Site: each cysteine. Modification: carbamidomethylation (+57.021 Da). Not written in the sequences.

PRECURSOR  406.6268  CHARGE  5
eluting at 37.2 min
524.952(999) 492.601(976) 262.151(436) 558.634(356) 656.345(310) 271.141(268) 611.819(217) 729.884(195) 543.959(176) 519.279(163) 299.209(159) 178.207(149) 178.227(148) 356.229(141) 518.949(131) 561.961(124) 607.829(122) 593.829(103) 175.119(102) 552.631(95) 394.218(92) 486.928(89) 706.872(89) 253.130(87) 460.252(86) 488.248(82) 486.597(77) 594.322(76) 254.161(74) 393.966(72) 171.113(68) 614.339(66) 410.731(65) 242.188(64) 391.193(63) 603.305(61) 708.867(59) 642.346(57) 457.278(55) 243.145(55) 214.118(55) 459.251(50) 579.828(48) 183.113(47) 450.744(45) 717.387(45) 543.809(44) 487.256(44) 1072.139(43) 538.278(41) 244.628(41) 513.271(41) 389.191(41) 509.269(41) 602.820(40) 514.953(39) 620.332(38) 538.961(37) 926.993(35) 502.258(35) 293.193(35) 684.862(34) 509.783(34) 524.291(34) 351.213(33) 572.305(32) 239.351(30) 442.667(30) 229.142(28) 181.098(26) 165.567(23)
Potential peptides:
* LK[GG]TPPRPQGQRPAPESR	high
Chemical formula: C86H145N31O26
Precursor mass error: -0.0 ppm
Intensity explained: 53%
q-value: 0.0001
Source protein: E3 ubiquitin-protein ligase RNF5 (RNF5, Q99942)
Protein positions: 92-108
Fragment assignments: y1+ 175.119 | y2+ 262.151 | y3+ 391.193 | y4+ 488.248 | y4++ 244.628 | y11++ 611.819 | y12+++ 460.252 | y13+++ 492.601 | y14+++ 524.952 | y15+++ 558.634 | b2+ 356.229 | b3+ 457.278 | b3++ 229.142 | y5-H2O++ 271.141 | y11-H2O++ 602.820 | y11-NH3++ 603.305 | y13-NH3++ 729.884 | internal PR 254.161 | internal PPR 351.213

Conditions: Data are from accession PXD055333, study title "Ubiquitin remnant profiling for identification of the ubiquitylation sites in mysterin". Taxonomy: Homo sapiens. Sample details: strain: HEK293T; material: cells; genotype: mysterin RING finger mutant (H4014N) overexpression; extract: K-ε-GG ubiquitin remnant peptide enrichment. Digestion protease: trypsin. Peptides were fragmented with HCD and the spectra were recorded on Orbitrap Fusion Lumos.